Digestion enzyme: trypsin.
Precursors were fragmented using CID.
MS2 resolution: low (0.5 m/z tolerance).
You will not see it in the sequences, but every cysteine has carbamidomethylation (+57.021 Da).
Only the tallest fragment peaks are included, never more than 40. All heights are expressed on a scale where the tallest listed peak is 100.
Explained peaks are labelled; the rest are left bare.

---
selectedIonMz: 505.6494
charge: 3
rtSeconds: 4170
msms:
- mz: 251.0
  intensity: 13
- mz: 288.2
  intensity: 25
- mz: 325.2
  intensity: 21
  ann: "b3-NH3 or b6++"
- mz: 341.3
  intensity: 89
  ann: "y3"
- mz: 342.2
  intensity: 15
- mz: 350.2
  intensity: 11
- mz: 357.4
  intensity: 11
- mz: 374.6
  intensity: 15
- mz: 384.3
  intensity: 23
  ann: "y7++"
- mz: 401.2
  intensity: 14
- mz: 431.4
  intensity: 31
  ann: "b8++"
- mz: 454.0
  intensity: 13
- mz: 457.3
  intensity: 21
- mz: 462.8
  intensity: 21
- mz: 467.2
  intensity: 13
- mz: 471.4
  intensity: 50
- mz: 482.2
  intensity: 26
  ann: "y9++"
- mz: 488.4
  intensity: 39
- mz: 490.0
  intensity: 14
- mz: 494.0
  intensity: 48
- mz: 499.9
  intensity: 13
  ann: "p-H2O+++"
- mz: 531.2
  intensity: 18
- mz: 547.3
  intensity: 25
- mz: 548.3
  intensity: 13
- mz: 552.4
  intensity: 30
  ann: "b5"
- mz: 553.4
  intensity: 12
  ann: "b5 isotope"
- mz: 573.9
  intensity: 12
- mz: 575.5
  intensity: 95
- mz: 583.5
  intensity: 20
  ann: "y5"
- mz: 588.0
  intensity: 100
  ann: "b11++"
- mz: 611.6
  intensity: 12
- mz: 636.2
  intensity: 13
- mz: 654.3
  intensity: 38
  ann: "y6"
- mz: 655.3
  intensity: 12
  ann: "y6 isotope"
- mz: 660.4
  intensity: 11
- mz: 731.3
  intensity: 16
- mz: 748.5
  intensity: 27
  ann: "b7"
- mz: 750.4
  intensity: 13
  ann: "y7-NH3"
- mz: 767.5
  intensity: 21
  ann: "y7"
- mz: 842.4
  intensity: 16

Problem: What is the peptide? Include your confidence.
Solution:
1. KNVPLPVIAELPPK (0.99)